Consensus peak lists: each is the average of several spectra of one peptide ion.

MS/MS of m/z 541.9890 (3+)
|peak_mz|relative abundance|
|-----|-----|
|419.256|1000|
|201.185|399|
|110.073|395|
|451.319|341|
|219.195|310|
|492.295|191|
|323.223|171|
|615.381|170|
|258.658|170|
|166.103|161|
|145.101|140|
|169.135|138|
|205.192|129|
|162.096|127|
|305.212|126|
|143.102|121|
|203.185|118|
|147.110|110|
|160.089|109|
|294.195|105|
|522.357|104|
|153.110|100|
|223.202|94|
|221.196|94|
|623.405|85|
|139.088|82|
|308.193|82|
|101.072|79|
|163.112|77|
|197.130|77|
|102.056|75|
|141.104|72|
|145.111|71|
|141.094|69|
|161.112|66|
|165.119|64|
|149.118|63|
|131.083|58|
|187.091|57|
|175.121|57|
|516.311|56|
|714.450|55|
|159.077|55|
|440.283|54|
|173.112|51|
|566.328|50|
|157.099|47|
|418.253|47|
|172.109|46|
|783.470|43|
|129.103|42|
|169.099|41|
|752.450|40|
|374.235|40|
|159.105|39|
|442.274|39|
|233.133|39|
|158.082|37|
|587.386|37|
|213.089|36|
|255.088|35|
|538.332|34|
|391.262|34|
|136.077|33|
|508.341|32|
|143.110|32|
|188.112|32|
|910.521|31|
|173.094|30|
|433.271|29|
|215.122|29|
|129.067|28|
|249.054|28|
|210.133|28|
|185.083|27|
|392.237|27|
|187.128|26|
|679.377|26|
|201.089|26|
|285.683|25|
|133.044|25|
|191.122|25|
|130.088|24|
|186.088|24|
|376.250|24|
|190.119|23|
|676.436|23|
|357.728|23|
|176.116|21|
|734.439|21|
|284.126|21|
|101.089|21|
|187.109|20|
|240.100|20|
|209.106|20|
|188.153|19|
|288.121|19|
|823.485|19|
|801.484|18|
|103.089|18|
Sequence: [+304.2054]-NPVVSAETAK[+304.2054] 99%
PTMs: an iTRAQ 8-plex tag on the N-terminus and an iTRAQ 8-plex tag on K10
Intensity explained: 29%
Protein match: UDP-N-acetylenolpyruvoylglucosamine reductase (murB, P08373)
Order taken from the database: none
Fragment assignments: 419.256 [b1], 451.319 [y1], 615.381 [b3], 305.212 [cleaved tag], 522.357 [y2], 623.405 [y3], 102.056 [imm E], 516.311 [b2], 714.450 [b4], 783.470 [b5-H2O], 752.450 [y4], 587.386 [a3], 391.262 [a1], 910.521 [y6], 734.439 [y4-H2O], 288.121 [SAE internal], 823.485 [y5], 801.484 [b5]

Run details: Derived from Escherichia coli. MS/MS fragmentation: HCD.